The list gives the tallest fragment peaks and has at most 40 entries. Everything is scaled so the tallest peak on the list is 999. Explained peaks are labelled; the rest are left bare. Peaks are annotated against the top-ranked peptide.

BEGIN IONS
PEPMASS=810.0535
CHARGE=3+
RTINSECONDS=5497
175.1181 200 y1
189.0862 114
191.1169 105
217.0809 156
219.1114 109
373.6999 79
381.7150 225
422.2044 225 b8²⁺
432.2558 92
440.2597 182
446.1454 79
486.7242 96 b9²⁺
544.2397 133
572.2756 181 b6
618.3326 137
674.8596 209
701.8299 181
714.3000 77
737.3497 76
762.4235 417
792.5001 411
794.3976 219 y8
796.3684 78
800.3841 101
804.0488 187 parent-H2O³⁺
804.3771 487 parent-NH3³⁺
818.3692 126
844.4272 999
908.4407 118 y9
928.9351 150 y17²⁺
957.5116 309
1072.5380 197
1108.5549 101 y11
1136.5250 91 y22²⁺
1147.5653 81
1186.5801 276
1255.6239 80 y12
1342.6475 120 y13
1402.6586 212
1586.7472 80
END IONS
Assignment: RGVSGDRDENSFSLNSSLSSSAR (90%)
Error: +0.5 ppm; Explained intensity: 30%; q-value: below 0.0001; Residues whose order the peaks leave open: G2-D6, R7-D8, S13-L14, S16-A22

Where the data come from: The study's record names Macaca mulatta and Rattus norvegicus. Conditions of this sample: material: dorsolateral prefrontal cortex; time: 25.3 years of age; age group: aged; extract: heat-stable fraction, total lysate (unenriched). Protease: trypsin. Mass spectrometer: Q Exactive.